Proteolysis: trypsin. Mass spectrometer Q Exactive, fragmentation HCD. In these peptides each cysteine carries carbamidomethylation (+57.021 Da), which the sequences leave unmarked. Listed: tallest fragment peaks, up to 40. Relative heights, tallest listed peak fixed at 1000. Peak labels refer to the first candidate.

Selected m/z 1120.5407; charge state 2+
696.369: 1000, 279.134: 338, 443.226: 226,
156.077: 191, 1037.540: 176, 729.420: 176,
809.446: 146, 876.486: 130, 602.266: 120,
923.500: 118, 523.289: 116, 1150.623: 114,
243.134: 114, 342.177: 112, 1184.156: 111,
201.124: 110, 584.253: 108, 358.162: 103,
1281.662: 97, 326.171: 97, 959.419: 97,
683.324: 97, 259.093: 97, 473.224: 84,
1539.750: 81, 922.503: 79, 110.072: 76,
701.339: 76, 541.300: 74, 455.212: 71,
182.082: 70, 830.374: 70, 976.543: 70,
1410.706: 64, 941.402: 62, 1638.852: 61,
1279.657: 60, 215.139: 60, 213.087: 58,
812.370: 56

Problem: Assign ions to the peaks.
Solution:
* 110.072 = Imm-H
* 156.077 = y1
* 201.124 = internal VT
* 213.087 = b2-H2O
* 215.139 = internal TI
* 243.134 = internal IE
* 259.093 = internal EE
* 326.171 = b3-H2O
* 342.177 = y3
* 358.162 = internal EEV
* 443.226 = y4
* 455.212 = b4-H2O
* 473.224 = b4
* 541.300 = internal PGVTSV
* 584.253 = b5-H2O
* 602.266 = b5
* 683.324 = b6-H2O
* 696.369 = y7
* 701.339 = b6
* 809.446 = y8
* 812.370 = b7-H2O
* 830.374 = b7
* 923.500 = y9
* 941.402 = b8-H2O
* 959.419 = b8
* 1037.540 = y10
* 1150.623 = y11
* 1281.662 = y12
* 1410.706 = y13
* 1539.750 = y14

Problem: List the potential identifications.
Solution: ETIEEVEEMLNNLPGVTSVH (confidence 99%)

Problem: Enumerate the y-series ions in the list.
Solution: y1, y3, y4, y7, y8, y9, y10, y11, y12, y13 and y14.